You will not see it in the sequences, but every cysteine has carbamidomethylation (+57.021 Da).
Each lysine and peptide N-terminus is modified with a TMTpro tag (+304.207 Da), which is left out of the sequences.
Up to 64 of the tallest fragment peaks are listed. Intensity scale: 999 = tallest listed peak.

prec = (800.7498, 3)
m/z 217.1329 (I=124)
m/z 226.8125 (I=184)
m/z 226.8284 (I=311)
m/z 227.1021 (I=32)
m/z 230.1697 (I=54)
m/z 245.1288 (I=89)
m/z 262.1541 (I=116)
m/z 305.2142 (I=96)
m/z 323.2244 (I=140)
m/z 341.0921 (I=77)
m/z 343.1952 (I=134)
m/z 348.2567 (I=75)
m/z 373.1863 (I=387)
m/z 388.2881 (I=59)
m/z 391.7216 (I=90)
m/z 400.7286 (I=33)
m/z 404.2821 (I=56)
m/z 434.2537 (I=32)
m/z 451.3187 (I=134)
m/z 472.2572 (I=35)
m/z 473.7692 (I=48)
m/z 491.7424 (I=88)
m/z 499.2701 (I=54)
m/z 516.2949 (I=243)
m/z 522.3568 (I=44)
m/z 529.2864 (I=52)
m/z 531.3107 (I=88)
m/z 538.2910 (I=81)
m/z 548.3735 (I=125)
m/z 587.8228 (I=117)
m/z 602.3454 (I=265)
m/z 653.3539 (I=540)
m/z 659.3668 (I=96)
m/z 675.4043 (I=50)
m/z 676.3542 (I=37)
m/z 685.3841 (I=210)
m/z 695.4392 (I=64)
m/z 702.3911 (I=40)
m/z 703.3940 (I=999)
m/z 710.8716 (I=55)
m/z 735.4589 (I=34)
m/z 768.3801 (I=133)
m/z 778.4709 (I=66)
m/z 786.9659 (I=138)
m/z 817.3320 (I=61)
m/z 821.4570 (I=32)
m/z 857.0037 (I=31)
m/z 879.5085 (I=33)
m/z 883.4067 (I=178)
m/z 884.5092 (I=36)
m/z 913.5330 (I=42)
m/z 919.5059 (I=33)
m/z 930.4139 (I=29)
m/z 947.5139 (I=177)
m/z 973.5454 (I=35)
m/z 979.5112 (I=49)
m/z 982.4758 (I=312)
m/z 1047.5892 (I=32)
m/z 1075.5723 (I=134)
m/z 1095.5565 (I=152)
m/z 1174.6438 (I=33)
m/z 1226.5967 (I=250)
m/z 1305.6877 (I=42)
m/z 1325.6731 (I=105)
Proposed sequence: PEATPFQVMIVDDHPLMR [almost certain, 99%]
Molecular formula: C101[13C]7H171N25[15N]2O30S2; Precursor error: -1.1 ppm; Backbone bonds with an ion: 12 of 17; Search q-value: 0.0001; Observed mass: 2399.228 Da; Order not fixed by the main ion series: P1-E2, P5-F6, P15-R18
Identified fragments: internal PF-CO at 217.1329, internal PF at 245.1288, tag ion at 305.2142, internal PFQ at 373.1863, internal PFQV at 472.2572, y8(2+) at 491.7424, y4-NH3 at 499.2701, y4 at 516.2949, b2 at 531.3107, b3 at 602.3454, y5 at 653.3539, b4-H2O at 685.3841, b4 at 703.3940, y6 at 768.3801, y7 at 883.4067, b6 at 947.5139, y8 at 982.4758, b7 at 1075.5723, y9 at 1095.5565, b8 at 1174.6438, y10 at 1226.5967, b9 at 1305.6877, y11 at 1325.6731

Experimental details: The proteins were cleaved with trypsin. Instrument | Orbitrap Fusion Lumos.